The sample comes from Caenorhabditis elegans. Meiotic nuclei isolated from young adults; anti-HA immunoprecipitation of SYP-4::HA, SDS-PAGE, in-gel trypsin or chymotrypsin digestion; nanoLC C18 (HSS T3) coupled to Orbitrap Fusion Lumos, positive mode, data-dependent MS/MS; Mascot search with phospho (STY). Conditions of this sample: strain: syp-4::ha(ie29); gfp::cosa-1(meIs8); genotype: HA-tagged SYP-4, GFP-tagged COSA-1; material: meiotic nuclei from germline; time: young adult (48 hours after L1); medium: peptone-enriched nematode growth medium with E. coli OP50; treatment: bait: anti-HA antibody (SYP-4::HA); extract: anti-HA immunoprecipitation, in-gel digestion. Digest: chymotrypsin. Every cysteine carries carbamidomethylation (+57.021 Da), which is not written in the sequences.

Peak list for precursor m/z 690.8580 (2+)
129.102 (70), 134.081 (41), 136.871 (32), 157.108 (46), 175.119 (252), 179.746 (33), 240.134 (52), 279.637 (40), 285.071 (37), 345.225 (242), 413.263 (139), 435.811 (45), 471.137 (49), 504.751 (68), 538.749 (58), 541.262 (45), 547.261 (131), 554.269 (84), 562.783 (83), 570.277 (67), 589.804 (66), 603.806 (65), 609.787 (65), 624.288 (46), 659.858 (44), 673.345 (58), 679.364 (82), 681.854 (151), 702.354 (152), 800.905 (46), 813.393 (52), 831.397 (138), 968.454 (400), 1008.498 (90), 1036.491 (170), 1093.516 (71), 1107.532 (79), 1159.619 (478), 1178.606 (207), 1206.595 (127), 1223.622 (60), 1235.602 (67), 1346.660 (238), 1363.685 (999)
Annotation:
175.119	y1 +R
345.225	y3 +GI
702.354	y6 +NNE
831.397	y7 +E
968.454	y8 +H
562.783	y9^2+ +R
413.263	b3 +KQR
679.364	b5 +HE
1036.491	b8 +NNE
1093.516	b9 +G
547.261	b9^2+
1206.595	b10 +I
603.806	b10^2+
157.108	y1-H2O
813.393	y7-H2O
1107.532	y9-NH3
554.269	y9-NH3^2+
240.134	b2-NH3
538.749	b9-NH3^2+
1008.498	a8
1178.606	a10
681.854	p-H2O^2+
Proposed peptides:
- KQRHENNEGIR 99%
Modifications: none | Formula: C55H93N23O19 | Precursor error: -0.3 ppm | Matched intensity: 52% | Bonds covered: 7 of 10 | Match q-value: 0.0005 | Protein's organism: Caenorhabditis elegans | Measured neutral mass: 1379.701 Da | Cleavage: one end was not made by the enzyme | Order not fixed by the main ion series: K1-Q2, N6-E8